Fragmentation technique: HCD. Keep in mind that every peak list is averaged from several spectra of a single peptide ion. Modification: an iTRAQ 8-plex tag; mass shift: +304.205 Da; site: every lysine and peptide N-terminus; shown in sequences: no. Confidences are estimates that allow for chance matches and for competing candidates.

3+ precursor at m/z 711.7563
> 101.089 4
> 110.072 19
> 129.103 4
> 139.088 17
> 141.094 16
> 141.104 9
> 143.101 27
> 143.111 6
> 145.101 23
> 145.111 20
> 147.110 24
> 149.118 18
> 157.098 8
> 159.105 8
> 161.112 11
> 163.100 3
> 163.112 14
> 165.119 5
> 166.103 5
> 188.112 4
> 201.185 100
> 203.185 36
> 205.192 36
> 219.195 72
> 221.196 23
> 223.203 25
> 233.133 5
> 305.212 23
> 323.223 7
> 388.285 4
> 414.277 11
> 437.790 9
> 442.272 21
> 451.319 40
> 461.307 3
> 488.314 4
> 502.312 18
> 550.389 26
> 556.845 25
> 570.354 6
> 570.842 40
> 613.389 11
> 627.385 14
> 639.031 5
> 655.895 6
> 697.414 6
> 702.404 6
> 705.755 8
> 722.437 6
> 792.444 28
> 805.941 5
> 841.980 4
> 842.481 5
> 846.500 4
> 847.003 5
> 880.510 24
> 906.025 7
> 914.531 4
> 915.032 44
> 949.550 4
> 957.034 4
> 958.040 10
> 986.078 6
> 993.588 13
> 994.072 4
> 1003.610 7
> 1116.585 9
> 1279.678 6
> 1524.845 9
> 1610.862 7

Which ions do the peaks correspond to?
451.319  y1
550.389  y2
722.437  y4
880.510  y6
993.588  y7
846.500  y10++
442.272  b1
437.790  b2++
1003.610  b3
502.312  b3++
570.842  b4++
627.385  b5++
655.895  b6++
792.444  b9++
841.980  b10++
697.414  b7-H2O++
414.277  a1
705.755  p-H2O+++
110.072  imm(H)
305.212  cleaved tag
842.481  b10++ 13C
847.003  y10++ 13C

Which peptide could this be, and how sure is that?
#1 HKEHLGTGDVK	0.99

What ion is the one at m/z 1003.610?
Peak m/z 1003.610 -> b3: the first 3 residues (HKE), charge 1+.

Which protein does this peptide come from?
2-oxoglutarate dehydrogenase E1 component (sucA, P0AFG3), residues 286 to 296.

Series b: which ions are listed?
b1, b2, b3, b4, b5, b6, b9 and b10.